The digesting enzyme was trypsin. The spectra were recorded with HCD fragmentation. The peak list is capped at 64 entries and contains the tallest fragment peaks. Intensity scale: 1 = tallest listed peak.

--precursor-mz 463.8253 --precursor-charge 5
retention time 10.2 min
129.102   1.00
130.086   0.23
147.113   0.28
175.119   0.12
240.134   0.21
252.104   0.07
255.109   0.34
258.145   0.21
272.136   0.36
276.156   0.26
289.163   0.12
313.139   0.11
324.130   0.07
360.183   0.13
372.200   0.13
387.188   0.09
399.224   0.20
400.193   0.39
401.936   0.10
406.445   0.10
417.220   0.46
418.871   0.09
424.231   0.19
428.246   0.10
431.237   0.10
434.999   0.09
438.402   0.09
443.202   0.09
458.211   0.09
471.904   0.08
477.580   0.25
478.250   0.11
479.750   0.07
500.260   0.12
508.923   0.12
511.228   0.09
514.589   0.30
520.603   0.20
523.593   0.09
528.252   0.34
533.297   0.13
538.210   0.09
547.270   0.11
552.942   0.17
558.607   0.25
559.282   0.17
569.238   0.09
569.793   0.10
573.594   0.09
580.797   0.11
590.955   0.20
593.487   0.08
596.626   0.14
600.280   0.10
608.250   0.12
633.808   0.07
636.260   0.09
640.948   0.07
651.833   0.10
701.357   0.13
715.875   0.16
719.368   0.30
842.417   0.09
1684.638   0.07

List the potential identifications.
DRQQNDQNRPSEKGEKEEK 99%

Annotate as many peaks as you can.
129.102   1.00 y1-H2O
130.086   0.23 y1-NH3
147.113   0.28 y1
175.119   0.12 ?
240.134   0.21 ?
252.104   0.07 ?
255.109   0.34 b2-NH3
258.145   0.21 y2-H2O
272.136   0.36 b2
276.156   0.26 y2
289.163   0.12 ?
313.139   0.11 b5-NH3²⁺
324.130   0.07 ?
360.183   0.13 y6²⁺
372.200   0.13 a3
387.188   0.09 y3-H2O
399.224   0.20 ?
400.193   0.39 b3
401.936   0.10 ?
406.445   0.10 ?
417.220   0.46 ?
418.871   0.09 ?
424.231   0.19 y7²⁺
428.246   0.10 ?
431.237   0.10 ?
434.999   0.09 ?
438.402   0.09 ?
443.202   0.09 b7²⁺
458.211   0.09 ?
471.904   0.08 ?
477.580   0.25 y12³⁺
478.250   0.11 ?
479.750   0.07 y8-H2O²⁺
500.260   0.12 a4
508.923   0.12 ?
511.228   0.09 b4-NH3
514.589   0.30 ?
520.603   0.20 ?
523.593   0.09 ?
528.252   0.34 b4
533.297   0.13 y4
538.210   0.09 ?
547.270   0.11 ?
552.942   0.17 ?
558.607   0.25 y14³⁺
559.282   0.17 ?
569.238   0.09 ?
569.793   0.10 ?
573.594   0.09 ?
580.797   0.11 y10²⁺
590.955   0.20 ?
593.487   0.08 ?
596.626   0.14 y15³⁺
600.280   0.10 ?
608.250   0.12 ?
633.808   0.07 ?
636.260   0.09 ?
640.948   0.07 ?
651.833   0.10 ?
701.357   0.13 y6-H2O
715.875   0.16 y12²⁺
719.368   0.30 y6
842.417   0.09 ?
1684.638   0.07 ?

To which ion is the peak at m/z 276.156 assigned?
The ion at m/z 276.156 is y2, corresponding to the last 2 residues (EK), charge 1+.

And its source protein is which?
Nuclear speckle splicing regulatory protein 1 (NSRP1, Q9H0G5), residues 395 to 413.

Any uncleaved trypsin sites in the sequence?
3: after R2, K13 and K16.